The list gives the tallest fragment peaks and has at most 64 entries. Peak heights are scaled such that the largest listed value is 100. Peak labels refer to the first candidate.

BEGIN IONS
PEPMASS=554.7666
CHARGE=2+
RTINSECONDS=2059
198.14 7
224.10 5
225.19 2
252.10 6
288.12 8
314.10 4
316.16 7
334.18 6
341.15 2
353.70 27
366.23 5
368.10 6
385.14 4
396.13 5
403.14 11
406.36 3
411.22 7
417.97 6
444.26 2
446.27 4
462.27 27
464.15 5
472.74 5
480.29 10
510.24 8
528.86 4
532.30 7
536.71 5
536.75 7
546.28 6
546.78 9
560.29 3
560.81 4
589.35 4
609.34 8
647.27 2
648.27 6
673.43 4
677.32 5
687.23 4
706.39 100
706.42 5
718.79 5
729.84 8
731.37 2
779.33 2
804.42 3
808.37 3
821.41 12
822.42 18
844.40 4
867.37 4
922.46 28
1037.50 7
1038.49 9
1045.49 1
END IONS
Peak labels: y4 (462.27); y5 +F (609.34); y6 +P (706.39); y6²⁺ (353.70); y7 +D (821.41); y7²⁺ (411.22); y8 +T (922.46); y9 +D (1037.50); b3 +ADT (288.12); b4 +D (403.14); b6 +PF (647.27); y9-H2O²⁺ (510.24); b4-H2O (385.14); internal FPA (316.16); internal PFPAF (560.29)
Peptide: ADTDPFPAFK
Assignment confidence: very strong
Molecular formula: C52H73N11O16
Monoisotopic mass: 1107.5237 Da
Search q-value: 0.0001
Protein match: Alpha2 macroglobulin domain-containing extracellular protein (CCNA_03686, A0A0H3CDR9)
Species: Caulobacter vibrioides
Observed mass: 1107.519 Da

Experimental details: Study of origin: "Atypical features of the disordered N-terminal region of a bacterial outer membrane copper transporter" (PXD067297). The sample comes from Caulobacter vibrioides NA1000. Periplasmic/OM extraction with Zwittergent, FASP digestion with trypsin or trypsin/Glu-C, nanoElute C18 column, timsTOF Pro PASEF, Mascot search. The sample: strain: NA1000; medium: PYE. The protein sample was treated with trypsin for digestion. For these measurements the instrument was timsTOF Pro.